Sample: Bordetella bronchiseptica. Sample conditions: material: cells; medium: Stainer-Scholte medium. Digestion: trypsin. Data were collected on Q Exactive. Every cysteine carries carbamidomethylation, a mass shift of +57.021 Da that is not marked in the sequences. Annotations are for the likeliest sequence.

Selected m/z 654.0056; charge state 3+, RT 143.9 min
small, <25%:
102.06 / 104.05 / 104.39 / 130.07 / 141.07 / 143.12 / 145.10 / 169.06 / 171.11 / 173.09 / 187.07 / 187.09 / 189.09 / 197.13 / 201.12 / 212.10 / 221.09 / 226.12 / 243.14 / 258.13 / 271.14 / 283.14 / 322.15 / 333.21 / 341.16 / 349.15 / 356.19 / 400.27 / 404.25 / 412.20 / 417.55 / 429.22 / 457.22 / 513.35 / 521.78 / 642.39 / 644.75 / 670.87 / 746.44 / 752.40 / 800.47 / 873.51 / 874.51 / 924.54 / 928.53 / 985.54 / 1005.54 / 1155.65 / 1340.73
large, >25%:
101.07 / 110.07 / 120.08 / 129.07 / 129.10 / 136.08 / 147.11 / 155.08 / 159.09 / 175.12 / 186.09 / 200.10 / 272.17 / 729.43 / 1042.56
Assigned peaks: a2 at 101.07 | immonium E at 102.06 | b2 at 129.07 | immonium Y at 136.08 | internal LG-CO at 143.12 | immonium W at 159.09 | internal LG at 171.11 | y1 at 175.12 | internal GQ at 186.09 | b3 at 200.10 | internal YG at 221.09 | a4 at 243.14 | internal AW at 258.13 | b4 at 271.14 | y2 at 272.17 | internal YGQ at 349.15 | internal GQLG at 356.19 | y3 at 400.27 | a5 at 429.22 | b5 at 457.22 | y4 at 513.35 | y10++ at 521.78 | y5 at 642.39 | y13++ at 670.87 | y6 at 729.43 | y14++ at 752.40 | y7 at 800.47 | y8 at 928.53 | y9 at 985.54 | y10 at 1042.56 | y11 at 1155.65 | y13 at 1340.73
Best candidate: AGAAWYGQLGGQASELKPR
Certainty: secure, 99%
Formula: C87H134N26O26 | Calculated mass: 1958.9963 Da | Precursor error: -0.7 ppm | Matched intensity: 64% | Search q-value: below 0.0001 | Source protein: Hydrolase (BB1332, A0A0H3LJD0) | Measured neutral mass: 1958.995 Da | Stretches of unproven order: A1-G2, G7-Q8